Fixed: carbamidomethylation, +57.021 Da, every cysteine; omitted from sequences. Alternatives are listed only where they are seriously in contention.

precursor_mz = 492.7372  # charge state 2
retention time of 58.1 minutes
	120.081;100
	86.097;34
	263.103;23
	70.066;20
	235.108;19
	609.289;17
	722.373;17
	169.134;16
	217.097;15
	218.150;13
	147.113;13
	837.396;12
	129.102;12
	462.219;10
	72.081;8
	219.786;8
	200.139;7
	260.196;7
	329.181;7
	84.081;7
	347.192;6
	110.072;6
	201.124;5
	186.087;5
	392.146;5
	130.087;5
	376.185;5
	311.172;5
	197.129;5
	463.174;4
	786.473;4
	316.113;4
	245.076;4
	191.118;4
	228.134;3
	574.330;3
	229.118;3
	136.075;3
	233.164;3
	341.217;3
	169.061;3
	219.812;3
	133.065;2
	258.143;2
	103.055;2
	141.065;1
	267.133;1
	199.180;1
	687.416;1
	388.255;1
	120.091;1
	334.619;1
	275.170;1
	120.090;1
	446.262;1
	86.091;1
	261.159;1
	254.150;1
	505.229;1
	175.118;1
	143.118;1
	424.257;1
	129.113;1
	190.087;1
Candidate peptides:
#1 FDLFDEAK: 99%
PTMs: none | Monoisotopic mass: 983.4600 Da | Intensity explained: 69% | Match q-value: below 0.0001 | Source protein: Odorant-binding protein 44a, isoform A (Obp44a, Q7K084)
Identified fragments:
	120.081;100 = F immonium
	86.097;34 = L/I immonium
	263.103;23 = b2
	70.066;20 = unassigned
	235.108;19 = a2
	609.289;17 = y5
	722.373;17 = y6
	169.134;16 = unassigned
	217.097;15 = unassigned
	218.150;13 = y2
	147.113;13 = y1
	837.396;12 = y7
	129.102;12 = y1-H2O
	462.219;10 = y4
	72.081;8 = unassigned
	219.786;8 = unassigned
	200.139;7 = y2-H2O
	260.196;7 = unassigned
	329.181;7 = y3-H2O
	84.081;7 = K-NH3 immonium
	347.192;6 = y3
	110.072;6 = unassigned
	201.124;5 = y2-NH3
	186.087;5 = unassigned
	392.146;5 = int FDE
	130.087;5 = y1-NH3
	376.185;5 = b3
	311.172;5 = unassigned
	197.129;5 = unassigned
	463.174;4 = unassigned
	786.473;4 = unassigned
	316.113;4 = int DEA
	245.076;4 = int DE
	191.118;4 = unassigned
	228.134;3 = unassigned
	574.330;3 = unassigned
	229.118;3 = int DL
	136.075;3 = unassigned
	233.164;3 = int LF-CO
	341.217;3 = unassigned
	169.061;3 = unassigned
	219.812;3 = unassigned
	133.065;2 = unassigned
	258.143;2 = unassigned
	103.055;2 = unassigned
	141.065;1 = unassigned
	267.133;1 = unassigned
	199.180;1 = unassigned
	687.416;1 = unassigned
	388.255;1 = unassigned
	120.091;1 = unassigned
	334.619;1 = unassigned
	275.170;1 = unassigned
	120.090;1 = unassigned
	446.262;1 = unassigned
	86.091;1 = unassigned
	261.159;1 = int LF
	254.150;1 = unassigned
	505.229;1 = int LFDE
	175.118;1 = unassigned
	143.118;1 = unassigned
	424.257;1 = unassigned
	129.113;1 = unassigned
	190.087;1 = unassigned

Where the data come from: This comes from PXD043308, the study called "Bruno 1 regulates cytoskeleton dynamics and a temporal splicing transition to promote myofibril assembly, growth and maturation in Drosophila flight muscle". Species sampled: Drosophila melanogaster. Digestion protease: trypsin. Fragment spectra were generated by HCD and measured on Q Exactive HF.